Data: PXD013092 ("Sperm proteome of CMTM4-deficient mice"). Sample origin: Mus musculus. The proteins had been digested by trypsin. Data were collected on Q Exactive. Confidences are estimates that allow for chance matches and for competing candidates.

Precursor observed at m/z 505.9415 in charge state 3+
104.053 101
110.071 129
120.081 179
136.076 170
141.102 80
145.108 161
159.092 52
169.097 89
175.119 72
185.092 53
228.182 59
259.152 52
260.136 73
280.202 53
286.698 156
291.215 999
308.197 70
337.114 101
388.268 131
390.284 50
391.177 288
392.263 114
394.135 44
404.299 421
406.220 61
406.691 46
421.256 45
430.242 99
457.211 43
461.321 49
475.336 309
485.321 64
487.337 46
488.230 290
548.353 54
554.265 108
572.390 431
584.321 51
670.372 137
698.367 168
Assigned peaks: 291.215 [y1 +K[iTRAQ4plex]], 404.299 [y2 +L], 475.336 [y3 +A], 572.390 [y4 +P], 286.698 [y4^2], 260.136 [b1 +[iTRAQ4plex]-D], 391.177 [b2 +M], 488.230 [b3 +P], 698.367 [b5 +PL], 670.372 [a5], 141.102 [internal PA-CO], 169.097 [internal PA], 308.197 [internal PPL], 457.211 [internal PLMD], 554.265 [internal PPLMD], 104.053 [imm(M)], 145.108 [tag ion]
Leading candidate: [iTRAQ4plex]-DMPPLMDPALK[iTRAQ4plex], 0.99
Mods: an iTRAQ 4-plex tag on the N-terminus and an iTRAQ 4-plex tag on K11 | Molecular formula: C62[13C]6H114N14[15N]2O18S2 | Theoretical neutral mass: 1514.8080 Da | Mass error: -3.5 ppm | Intensity explained: 69% | Bonds covered: 8 of 10 | Taxon: Mus musculus